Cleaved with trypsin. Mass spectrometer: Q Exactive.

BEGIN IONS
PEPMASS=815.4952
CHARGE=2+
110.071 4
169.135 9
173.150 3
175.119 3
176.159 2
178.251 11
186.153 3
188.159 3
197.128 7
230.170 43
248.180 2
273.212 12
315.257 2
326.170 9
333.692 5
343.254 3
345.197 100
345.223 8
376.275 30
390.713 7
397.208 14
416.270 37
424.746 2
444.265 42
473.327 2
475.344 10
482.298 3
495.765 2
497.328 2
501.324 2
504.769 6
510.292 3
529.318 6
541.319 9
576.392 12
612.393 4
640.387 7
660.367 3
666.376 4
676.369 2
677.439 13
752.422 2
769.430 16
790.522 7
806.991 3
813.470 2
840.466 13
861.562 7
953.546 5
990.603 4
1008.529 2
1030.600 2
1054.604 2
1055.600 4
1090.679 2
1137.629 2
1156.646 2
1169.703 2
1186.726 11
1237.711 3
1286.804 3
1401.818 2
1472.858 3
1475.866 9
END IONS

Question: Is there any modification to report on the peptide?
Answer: Yes, list a TMT 6/10/11-plex tag on the N-terminus and a TMT 6/10/11-plex tag on K11.

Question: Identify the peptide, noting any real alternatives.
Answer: (tmt)-DVPVEALTTVK(tmt), 0.99

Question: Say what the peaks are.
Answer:
| m/z | ion |
|---|---|
| 169.135 | int(VP-28) |
| 197.128 | int(VP) |
| 230.170 | whole tag |
| 326.170 | int(PVE) |
| 345.197 | b1 |
| 376.275 | y1 |
| 397.208 | int(PVEA) |
| 416.270 | a2 |
| 444.265 | b2 |
| 475.344 | y2 |
| 510.292 | int(PVEAL) |
| 541.319 | b3 |
| 576.392 | y3 |
| 612.393 | a4 |
| 640.387 | b4 |
| 677.439 | y4 |
| 769.430 | b5 |
| 790.522 | y5 |
| 840.466 | b6 |
| 861.562 | y6 |
| 953.546 | b7 |
| 990.603 | y7 |
| 1054.604 | b8 |
| 1137.629 | b9-18 |
| 1169.703 | y9-17 |
| 1186.726 | y9 |

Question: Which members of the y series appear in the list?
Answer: y1, y2, y3, y4, y5, y6, y7 and y9.